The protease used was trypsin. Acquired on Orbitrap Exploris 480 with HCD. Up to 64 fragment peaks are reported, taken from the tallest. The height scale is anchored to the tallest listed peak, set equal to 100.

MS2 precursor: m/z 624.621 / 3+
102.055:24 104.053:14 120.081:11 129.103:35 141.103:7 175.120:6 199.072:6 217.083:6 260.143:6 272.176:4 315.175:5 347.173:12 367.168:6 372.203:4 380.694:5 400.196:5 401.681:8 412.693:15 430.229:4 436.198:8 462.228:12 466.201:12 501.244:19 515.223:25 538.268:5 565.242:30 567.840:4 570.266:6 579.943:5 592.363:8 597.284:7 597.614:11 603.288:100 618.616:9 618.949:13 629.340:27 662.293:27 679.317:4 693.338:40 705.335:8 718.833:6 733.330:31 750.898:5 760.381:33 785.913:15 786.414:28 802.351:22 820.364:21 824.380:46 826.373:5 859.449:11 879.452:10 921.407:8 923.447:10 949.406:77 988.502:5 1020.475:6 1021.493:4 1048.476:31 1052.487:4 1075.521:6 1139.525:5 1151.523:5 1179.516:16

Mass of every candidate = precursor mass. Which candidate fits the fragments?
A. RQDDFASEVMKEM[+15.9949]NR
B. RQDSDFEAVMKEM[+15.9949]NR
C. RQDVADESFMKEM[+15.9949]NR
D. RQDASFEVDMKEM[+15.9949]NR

Answer: A
Compare the matched b and y ions: 23 for A, 14 for B, 11 for C and 12 for D.

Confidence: confident
Ions assigned: 102.055 = imm. E | 104.053 = imm. M | 120.081 = imm. F | 175.120 = y1 | 199.072 = internal-SE-H2O | 217.083 = internal-SE | 260.143 = internal-MK | 315.175 = y5-CH4SO 2+ | 347.173 = y5 2+ | 367.168 = b6 2+ | 372.203 = a3 | 380.694 = y6-CH4SO 2+ | 400.196 = b3 | 401.681 = b7-H2O 2+ | 412.693 = y6 2+ | 430.229 = y7-CH4SO 2+ | 436.198 = y3 | 462.228 = y7 2+ | 466.201 = b8-H2O 2+ | 501.244 = y4-CH4SO | 515.223 = b4 | 538.268 = y9-CH4SO 2+ | 565.242 = y4 | 570.266 = y9 2+ | 603.288 = p-CH4SO 3+ | 618.616 = p-H2O 3+ | 618.949 = p-NH3 3+ | 629.340 = y5-CH4SO | 662.293 = b5 | 679.317 = y11 2+ | 693.338 = y5 | 705.335 = a6 | 718.833 = b12 2+ | 733.330 = b6 | 760.381 = y6-CH4SO | 802.351 = b7-H2O | 820.364 = b7 | 824.380 = y6 | 859.449 = y7-CH4SO | 921.407 = a8 | 923.447 = y7 | 949.406 = b8 | 1020.475 = a9 | 1048.476 = b9 | 1052.487 = y8 | 1075.521 = y9-CH4SO | 1139.525 = y9 | 1151.523 = a10 | 1179.516 = b10